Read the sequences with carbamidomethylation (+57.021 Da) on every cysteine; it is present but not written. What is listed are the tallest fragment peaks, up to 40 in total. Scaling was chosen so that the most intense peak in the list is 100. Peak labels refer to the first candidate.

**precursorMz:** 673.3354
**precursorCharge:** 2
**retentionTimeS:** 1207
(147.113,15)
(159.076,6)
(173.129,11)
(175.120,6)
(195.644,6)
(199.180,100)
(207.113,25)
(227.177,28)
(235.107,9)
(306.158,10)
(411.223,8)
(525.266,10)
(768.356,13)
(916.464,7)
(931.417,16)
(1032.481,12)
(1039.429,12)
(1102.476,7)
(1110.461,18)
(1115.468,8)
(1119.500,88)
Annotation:
- 147.113: y1
- 411.223: y3
- 525.266: y4
- 768.356: y6
- 931.417: y7
- 1032.481: y8
- 1119.500: y9
- 227.177: b2
- 1102.476: y9-NH3
- 199.180: a2
First choice: IISTYNENYTK [0.99]
Formula: C60H92N14O21 | Calculated mass: 1344.6561 Da | Error: +0.1 ppm | Intensity explained: 72% | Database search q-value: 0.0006 | Specificity: one end was not made by the enzyme | Order not fixed by the main ion series: N6-E7, Y9-T10

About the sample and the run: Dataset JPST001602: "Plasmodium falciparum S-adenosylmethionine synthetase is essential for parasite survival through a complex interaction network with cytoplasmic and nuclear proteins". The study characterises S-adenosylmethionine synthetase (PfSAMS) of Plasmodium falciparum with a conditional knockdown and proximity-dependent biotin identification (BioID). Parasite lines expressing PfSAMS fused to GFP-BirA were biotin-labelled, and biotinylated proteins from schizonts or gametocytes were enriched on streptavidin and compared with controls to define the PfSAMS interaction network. Recorded for this sample: organism: Plasmodium falciparum; strain: NF54; extract: streptavidin pull-down of biotinylated proteins; method: nanoLC-MS/MS Orbitrap Exploris 480 DDA positive mode. Proteins were cut into peptides with trypsin. Fragmentation used: HCD.